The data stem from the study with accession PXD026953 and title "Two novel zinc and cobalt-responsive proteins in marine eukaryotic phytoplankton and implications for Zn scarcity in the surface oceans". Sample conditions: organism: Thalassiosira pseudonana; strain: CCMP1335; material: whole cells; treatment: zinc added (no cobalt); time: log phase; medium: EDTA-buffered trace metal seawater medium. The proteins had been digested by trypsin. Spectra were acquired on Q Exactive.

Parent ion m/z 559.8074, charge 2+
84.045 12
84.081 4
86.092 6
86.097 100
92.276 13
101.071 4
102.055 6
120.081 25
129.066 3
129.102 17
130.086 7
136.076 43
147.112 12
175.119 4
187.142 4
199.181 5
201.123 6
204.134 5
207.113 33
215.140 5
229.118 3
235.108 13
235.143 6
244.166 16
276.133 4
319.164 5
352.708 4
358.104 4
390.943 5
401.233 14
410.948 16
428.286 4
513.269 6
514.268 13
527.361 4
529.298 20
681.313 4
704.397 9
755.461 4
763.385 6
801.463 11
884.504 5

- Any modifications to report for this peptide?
  No, nothing to report.

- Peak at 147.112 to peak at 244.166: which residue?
  The gap comes to 97.054. The residue that fits is proline (P), residue mass 97.053.

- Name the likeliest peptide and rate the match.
  AYEEVVALPK (99%)

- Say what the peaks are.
  147.112 y1
244.166 y2
428.286 y4
527.361 y5
755.461 y7
884.504 y8
235.108 b2
129.102 y1-H2O
130.086 y1-NH3
207.113 a2
201.123 int(EV-CO)
229.118 int(EV)
84.045 Imm-E-H2O
84.081 Imm-K-NH3
86.097 Imm-L/I
102.055 Imm-E
136.076 Imm-Y

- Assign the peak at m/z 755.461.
  m/z 755.461 is labelled y7, which refers to the last 7 residues (EVVALPK), charge 1+.